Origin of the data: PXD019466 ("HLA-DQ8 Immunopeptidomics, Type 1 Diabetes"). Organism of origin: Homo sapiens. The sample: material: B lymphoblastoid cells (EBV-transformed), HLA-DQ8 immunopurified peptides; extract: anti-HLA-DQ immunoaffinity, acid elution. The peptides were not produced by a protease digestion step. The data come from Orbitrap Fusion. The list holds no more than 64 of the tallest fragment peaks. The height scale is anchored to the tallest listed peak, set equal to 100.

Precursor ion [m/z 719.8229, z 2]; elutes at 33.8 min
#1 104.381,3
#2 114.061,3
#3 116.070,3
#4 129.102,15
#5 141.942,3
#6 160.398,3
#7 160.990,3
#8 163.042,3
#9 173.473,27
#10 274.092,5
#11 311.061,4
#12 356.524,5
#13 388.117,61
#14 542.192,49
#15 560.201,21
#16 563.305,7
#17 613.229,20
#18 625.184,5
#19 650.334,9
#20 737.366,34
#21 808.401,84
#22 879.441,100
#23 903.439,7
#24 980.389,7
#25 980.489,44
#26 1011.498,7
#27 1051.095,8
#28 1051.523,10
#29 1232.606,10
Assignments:
563.305 → y5
650.334 → y6 +S
737.366 → y7 +S
808.401 → y8 +A
879.441 → y9 +A
980.489 → y10 +T
1051.523 → y11 +A
388.117 → b3 +(pyro)-QEM(ox)
560.201 → b5 +AT
129.102 → y1-H2O
542.192 → b5-H2O
613.229 → b6-H2O
Candidates, best first:
1. (pyro)-QEM(ox)ATAASSSSLEK: confident
Chemical formula: C57H95N15O26S
Intensity explained: 81%
Cleavages seen: 7 of 13
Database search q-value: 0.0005
Neutral mass: 1437.631 Da
Order not shown by the fragments: Q1-M3, S10-K14